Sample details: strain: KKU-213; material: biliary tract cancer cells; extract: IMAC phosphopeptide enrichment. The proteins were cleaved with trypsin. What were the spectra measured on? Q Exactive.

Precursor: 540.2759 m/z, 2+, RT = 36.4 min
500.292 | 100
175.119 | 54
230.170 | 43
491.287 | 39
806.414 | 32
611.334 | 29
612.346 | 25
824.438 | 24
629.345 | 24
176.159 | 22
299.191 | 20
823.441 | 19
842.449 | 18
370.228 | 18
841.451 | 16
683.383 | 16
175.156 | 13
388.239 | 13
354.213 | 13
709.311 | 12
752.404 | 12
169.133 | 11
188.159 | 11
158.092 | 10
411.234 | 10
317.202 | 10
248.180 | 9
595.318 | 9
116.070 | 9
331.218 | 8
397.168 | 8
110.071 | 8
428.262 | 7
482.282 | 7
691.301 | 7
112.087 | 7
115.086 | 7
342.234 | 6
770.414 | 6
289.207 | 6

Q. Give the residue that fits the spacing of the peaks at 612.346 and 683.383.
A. Here the gap is 71.037, a match for alanine (A) with its residue mass of 71.037.

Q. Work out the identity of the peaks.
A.
- 175.12: y1 +R
- 428.26: y4 +GPV
- 612.35: y6 +PS
- 683.38: y7 +A
- 397.17: b1 +(tmt)-S(ph)
- 709.31: b5
- 158.09: y1-NH3
- 354.21: y3-NH3
- 411.23: y4-NH3
- 595.32: y6-NH3
- 370.23: b2-H3PO4
- 611.33: b5-H3PO4
- 691.30: b5-H2O
- 491.29: prec-H3PO4^2+
- 112.09: imm R-NH3
- 230.17: tag ion

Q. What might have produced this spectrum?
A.
#1 (tmt)-S(ph)APSGPVR (0.99)